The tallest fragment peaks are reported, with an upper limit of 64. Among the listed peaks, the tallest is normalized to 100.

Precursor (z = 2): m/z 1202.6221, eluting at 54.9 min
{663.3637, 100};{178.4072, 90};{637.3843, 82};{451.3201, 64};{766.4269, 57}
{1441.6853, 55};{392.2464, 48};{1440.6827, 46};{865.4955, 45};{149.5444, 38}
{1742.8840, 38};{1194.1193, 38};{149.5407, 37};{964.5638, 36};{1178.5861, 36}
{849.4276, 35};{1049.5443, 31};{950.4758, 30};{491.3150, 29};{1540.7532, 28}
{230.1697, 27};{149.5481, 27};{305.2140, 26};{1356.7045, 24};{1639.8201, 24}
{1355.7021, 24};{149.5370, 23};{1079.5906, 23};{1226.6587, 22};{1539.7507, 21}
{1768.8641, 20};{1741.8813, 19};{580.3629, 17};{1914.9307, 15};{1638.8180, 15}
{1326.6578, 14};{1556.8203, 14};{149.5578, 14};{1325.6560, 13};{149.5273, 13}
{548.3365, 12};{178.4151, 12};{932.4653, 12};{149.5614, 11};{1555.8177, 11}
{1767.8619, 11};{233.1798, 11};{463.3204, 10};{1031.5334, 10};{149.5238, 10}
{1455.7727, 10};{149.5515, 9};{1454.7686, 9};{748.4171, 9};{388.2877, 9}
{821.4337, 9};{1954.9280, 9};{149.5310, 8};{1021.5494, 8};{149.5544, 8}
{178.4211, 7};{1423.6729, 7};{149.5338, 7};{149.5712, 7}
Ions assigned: 451.3201 y1, 580.3629 y2, 637.3843 y3, 766.4269 y4, 865.4955 y5, 964.5638 y6, 1079.5906 y7, 1226.6587 y8, 1355.7021 y9, 1454.7686 y10, 1555.8177 y11, 1741.8813 y13, 392.2464 b1, 491.3150 b2, 548.3365 b3, 663.3637 b4, 849.4276 b6, 950.4758 b7, 1049.5443 b8, 1178.5861 b9, 1325.6560 b10, 1440.6827 b11, 1539.7507 b12, 1638.8180 b13, 1767.8619 b14, 748.4171 y4-H2O, 932.4653 b7-H2O, 1031.5334 b8-H2O, 463.3204 a2, 821.4337 a6, 1021.5494 a8, 1194.1193 parent-NH3++, 305.2140 whole tag, 1326.6578 b10 isotope, 1356.7045 y9 isotope, 1441.6853 b11 isotope, 1455.7727 y10 isotope, 1540.7532 b12 isotope, 1556.8203 y11 isotope, 1639.8201 b13 isotope, 1742.8840 y13 isotope, 1768.8641 b14 isotope
Shortlist:
* (tmtpro)-SVGDGETVEFDVVEGEK(tmtpro)	secure, 99%
Mods: a TMTpro tag on the N-terminus and a TMTpro tag on K17 | Precursor error: -0.2 ppm | Matched intensity: 75% | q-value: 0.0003 | Observed mass: 2403.230 Da | Stretches of unproven order: G5-E6

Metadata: The sample material stems from Homo sapiens. Conditions of this sample: strain: HCT116; material: cell lysate; extract: soluble fraction after 48-58 °C heat gradient; multiplexed treatments: water control, O-acetyl-ADP-ribose, ADP-ribose, nicotinamide, NAD, AMP (1 mM each). The digest was prepared with trypsin. Spectra were acquired by HCD fragmentation; the instrument was Orbitrap Fusion Lumos.